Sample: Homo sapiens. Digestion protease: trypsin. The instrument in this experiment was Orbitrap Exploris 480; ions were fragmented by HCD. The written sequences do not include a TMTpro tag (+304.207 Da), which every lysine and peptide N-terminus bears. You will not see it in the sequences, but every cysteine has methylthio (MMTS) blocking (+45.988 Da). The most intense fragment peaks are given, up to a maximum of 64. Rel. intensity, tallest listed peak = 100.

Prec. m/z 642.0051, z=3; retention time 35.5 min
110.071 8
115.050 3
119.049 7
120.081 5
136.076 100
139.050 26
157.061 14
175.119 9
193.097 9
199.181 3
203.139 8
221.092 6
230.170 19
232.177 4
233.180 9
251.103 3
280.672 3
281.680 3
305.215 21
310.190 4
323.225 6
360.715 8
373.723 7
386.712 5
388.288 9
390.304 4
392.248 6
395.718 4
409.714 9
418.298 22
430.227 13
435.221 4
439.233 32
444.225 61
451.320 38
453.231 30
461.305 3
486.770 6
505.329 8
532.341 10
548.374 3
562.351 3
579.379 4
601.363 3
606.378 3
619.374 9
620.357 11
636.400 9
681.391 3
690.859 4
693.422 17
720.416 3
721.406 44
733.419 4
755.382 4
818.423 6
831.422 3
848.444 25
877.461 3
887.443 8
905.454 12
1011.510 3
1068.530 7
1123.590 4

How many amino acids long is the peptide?
Length: 12 residues.

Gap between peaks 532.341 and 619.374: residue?
A gap of 87.033 fits serine (S), residue mass 87.032.

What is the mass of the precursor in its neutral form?
1922.993 Da, found by subtracting 1.00728 from the m/z and multiplying the difference by 3.

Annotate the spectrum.
| m/z | ion |
|---|---|
| 451.320 | y1 +K |
| 579.379 | y2 +Q |
| 636.400 | y3 +G |
| 693.422 | y4 +G |
| 418.298 | b1 +L |
| 532.341 | b2 +N |
| 619.374 | b3 +S |
| 733.419 | b4 +N |
| 848.444 | b5 +D |
| 1011.510 | b6 +Y |
| 1068.530 | b7 +G |
| 562.351 | y2-NH3 |
| 281.680 | y2-NH3 2+ |
| 310.190 | y3-NH3 2+ |
| 601.363 | b3-H2O |
| 831.422 | b5-NH3 |
| 390.304 | a1 |
| 136.076 | immonium Y |
| 305.215 | cleaved tag |

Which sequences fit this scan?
{"LNSNDYGYGGQK": "near certain"}

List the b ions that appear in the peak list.
b1, b2, b3, b4, b5, b6 and b7.

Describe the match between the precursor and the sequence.
The calculated value is m/z 642.0067, and the resulting error is -2.5 ppm.

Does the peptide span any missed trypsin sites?
None.

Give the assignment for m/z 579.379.
m/z 579.379: y2, the last 2 residues (QK), charge 1+.